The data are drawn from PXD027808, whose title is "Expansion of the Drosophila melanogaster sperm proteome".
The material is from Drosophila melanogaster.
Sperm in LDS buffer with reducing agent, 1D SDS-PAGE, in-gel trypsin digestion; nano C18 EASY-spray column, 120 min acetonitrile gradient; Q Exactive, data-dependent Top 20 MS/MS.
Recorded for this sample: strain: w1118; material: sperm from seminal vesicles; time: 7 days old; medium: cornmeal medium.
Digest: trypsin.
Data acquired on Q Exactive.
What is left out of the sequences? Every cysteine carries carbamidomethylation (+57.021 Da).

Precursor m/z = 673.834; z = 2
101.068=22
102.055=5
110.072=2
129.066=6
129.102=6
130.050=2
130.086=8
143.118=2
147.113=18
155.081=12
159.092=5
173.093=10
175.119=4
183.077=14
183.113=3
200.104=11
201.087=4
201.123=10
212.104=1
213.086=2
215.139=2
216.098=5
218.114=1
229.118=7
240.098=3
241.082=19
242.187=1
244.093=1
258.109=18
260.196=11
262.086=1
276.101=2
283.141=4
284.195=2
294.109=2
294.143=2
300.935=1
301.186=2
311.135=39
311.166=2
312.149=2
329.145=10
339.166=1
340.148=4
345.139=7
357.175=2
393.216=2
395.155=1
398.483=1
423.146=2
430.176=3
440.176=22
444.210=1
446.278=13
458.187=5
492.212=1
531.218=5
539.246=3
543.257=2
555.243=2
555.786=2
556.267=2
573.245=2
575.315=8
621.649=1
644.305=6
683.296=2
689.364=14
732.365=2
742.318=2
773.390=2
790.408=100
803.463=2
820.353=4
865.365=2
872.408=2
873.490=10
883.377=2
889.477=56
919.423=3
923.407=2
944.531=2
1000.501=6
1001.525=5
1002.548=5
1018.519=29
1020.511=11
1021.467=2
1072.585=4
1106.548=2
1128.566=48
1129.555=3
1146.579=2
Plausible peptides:
* EAQEVTNEWLK, 0.99
PTMs: none | Chemical formula: C59H91N15O21 | Calculated mass: 1345.6514 Da | Explained intensity: 74% | Bonds covered: 9 of 10 | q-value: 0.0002 | Source protein: Citrate synthase (Cs2, Q95TZ4) | Residues: 134-144 | Species: Drosophila melanogaster | Observed mass: 1345.653 Da | Order not shown by the fragments: E1-A2
Peaks accounted for:
mz,ion
102.055,a1
129.102,y1-H2O
130.086,y1-NH3
147.113,y1
159.092,imm W
173.093,a2
183.077,b2-H2O
183.113,int VT-H2O
200.104,int AQ
201.087,b2
201.123,int VT
216.098,int TN
229.118,int EV
240.098,int QE-H2O
242.187,y2-H2O
244.093,int NE
258.109,int QE
260.196,y2
311.135,b3-H2O
329.145,b3
339.166,int QEV-H2O
345.139,int TNE
357.175,int QEV
440.176,b4-H2O
444.210,int EVTN
446.278,y3
458.187,b4
531.218,int TNEW
539.246,b5-H2O
543.257,int NEWL
575.315,y4
689.364,y5
790.408,y6
883.377,b8-H2O
889.477,y7
1000.501,y8-H2O
1018.519,y8
1128.566,y9-H2O
1129.555,y9-NH3
1146.579,y9